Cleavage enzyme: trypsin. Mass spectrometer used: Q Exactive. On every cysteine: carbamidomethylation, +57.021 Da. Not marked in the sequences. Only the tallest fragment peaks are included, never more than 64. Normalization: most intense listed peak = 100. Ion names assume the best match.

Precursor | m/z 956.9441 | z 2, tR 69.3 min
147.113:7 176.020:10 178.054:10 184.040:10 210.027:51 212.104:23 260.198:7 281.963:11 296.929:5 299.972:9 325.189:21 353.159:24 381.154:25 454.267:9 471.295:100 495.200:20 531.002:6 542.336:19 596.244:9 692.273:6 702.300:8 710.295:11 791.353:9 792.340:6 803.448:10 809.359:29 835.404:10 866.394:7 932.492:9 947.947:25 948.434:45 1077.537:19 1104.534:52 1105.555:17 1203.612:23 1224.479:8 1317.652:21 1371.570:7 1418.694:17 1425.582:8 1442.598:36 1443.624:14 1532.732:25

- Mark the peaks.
  y1 +K at 147.11; y2 +L at 260.20; y4 +PN at 471.30; y5 +A at 542.34; y8 +GGF at 803.45; y9 +E at 932.49; y11 +GD at 1104.53; y12 +V at 1203.61; y13 +N at 1317.65; y14 +T at 1418.69; y15 +N at 1532.73; y16^2+ +H at 835.40; b4 at 381.15; b5 +N at 495.20; b6 +T at 596.24; b7 +N at 710.30; b8 +V at 809.36; b9 +G at 866.39; b13 at 1224.48; b14 +F at 1371.57; b15 +A at 1442.60; y4-NH3 at 454.27; b7-H2O at 692.27; b8-H2O at 791.35; b8-NH3 at 792.34; b15-NH3 at 1425.58; a4 at 353.16; p-H2O^2+ at 947.95; p-NH3^2+ at 948.43; int(PN) at 212.10; int(PNL) at 325.19

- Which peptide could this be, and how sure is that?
  #1 DAGHNTNVGDEGGFAPNLK - 0.99

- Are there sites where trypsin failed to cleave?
  Zero.